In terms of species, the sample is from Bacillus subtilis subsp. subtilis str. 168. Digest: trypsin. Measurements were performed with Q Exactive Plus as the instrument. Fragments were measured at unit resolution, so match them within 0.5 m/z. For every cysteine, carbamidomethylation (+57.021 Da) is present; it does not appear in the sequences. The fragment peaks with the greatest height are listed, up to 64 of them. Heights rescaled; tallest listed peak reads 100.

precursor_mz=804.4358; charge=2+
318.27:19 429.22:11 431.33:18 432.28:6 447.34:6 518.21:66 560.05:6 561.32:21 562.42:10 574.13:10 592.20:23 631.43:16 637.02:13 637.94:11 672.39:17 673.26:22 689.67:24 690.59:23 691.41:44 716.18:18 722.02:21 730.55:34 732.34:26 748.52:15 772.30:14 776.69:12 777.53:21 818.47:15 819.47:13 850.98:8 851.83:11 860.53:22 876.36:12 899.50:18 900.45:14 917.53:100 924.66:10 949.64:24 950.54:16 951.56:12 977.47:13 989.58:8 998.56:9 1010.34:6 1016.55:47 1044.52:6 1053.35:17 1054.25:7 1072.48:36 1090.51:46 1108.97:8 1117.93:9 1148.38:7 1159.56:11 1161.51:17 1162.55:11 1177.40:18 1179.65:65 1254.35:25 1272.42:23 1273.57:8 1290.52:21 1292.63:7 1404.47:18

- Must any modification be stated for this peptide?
  No reportable modification.

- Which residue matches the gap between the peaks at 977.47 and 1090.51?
  Subtraction gives 113.04, which matches the residue mass of leucine or isoleucine (L/I) (113.08).

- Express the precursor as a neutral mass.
  Using (m/z − 1.00728) × 2, the mass is 1606.857 Da.

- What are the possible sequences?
  SDIIYVGQTLSINGK, probability 0.99

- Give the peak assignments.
  y3 318.27
b4 429.22
y4 431.33
y4 M+1 432.28
y5 518.21
b5-H2O 574.13
b5 592.20
y6 631.43
b6-H2O 673.26
b6 691.41
y7 732.34
b7 748.52
y8 860.53
b8 876.36
y9-H2O 899.50
y9 917.53
b9 977.47
y10-H2O 998.56
y10 1016.55
b10-H2O 1072.48
b10 1090.51
b11-H2O 1159.56
y11-H2O 1161.51
y11-H2O M+1 1162.55
b11 1177.40
y11 1179.65
b12 1290.52
y12 1292.63

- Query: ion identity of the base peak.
  Peak at m/z 917.53, assigned y9: the last 9 residues (GQTLSINGK), charge 1+.

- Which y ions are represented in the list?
  y3, y4, y5, y6, y7, y8, y9, y10, y11 and y12.

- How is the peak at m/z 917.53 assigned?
  m/z 917.53: y9, the last 9 residues (GQTLSINGK), charge 1+.